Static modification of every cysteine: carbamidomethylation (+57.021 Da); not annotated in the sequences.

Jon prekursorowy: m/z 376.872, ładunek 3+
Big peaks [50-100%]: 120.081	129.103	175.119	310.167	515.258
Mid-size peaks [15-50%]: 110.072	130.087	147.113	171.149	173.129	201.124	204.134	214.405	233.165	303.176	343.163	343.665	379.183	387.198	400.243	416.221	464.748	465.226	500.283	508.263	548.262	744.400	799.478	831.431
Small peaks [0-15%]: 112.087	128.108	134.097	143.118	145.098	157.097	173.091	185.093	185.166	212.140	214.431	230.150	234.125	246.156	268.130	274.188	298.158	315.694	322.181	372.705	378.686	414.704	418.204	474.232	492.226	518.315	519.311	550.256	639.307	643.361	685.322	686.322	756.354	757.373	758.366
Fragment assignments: 175.119 = y1 +R; 246.156 = y2 +A; 303.176 = y3 +G; 418.204 = y4 +D; 515.258 = y5 +P; 643.361 = y6 +K; 322.181 = y6 2+; 744.400 = y7 +T; 372.705 = y7 2+; 831.431 = y8 +S; 416.221 = y8 2+; 464.748 = y9 2+ +P; 310.167 = y9 3+; 508.263 = y10 2+ +S; 201.124 = b2 +IS; 173.129 = a2; 112.087 = immonium R-NH3
Proposed peptide: ISPSTKPDGAR
Probability: 99%
Competing matches: none in contention
Calculated monoisotopic mass: 1127.5935 Da
Intensity explained: 38%
Backbone bonds with an ion: 10 of 10
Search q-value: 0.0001
Taxon: Danio rerio

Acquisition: Sample origin: Danio rerio. Recorded for this sample: material: gastrointestinal tract. Protease used: trypsin. Fragmentation by HCD; spectra measured on Q Exactive HF.